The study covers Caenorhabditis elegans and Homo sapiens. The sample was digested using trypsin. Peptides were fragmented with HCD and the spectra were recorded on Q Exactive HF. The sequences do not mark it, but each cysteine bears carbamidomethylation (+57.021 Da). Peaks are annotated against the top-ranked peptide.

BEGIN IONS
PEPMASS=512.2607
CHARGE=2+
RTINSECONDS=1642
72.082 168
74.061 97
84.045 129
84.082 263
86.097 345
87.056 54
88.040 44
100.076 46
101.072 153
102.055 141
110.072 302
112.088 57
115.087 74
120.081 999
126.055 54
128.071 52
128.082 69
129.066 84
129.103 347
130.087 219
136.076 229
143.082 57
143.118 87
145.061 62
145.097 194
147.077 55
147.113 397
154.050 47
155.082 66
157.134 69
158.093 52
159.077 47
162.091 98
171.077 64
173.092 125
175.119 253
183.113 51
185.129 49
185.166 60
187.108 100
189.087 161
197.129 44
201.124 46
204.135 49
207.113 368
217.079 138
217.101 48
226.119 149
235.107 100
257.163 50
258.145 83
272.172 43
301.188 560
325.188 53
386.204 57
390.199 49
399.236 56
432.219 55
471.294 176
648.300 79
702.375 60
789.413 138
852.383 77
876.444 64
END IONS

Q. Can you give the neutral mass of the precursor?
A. 1022.507 Da, from (m/z − 1.00728) × 2.

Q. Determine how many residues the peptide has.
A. 10 amino acid residues.

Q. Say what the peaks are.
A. 72.082 is immonium V, 84.045 is immonium Q-NH3, 84.082 is immonium K-NH3, 101.072 is immonium Q, 120.081 is immonium F, 129.103 is y(1)-H2O, 130.087 is y(1)-NH3, 147.113 is y(1), 207.113 is a(2), 217.101 is b(2)-H2O, 235.107 is b(2), 325.188 is PQV internal, 386.204 is y(8)-H2O^2, 471.294 is y(4), 702.375 is y(7), 789.413 is y(8), 876.444 is y(9)

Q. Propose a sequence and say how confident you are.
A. FSSGSSPQVK
Est. probability: 99%

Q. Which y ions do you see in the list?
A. y1, y4, y7, y8 and y9.

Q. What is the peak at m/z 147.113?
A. The identity of the m/z 147.113 peak is y(1): the last residue (K), charge 1+.

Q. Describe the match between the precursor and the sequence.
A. Referenced to the computed m/z of 512.2589, the error is +3.5 ppm.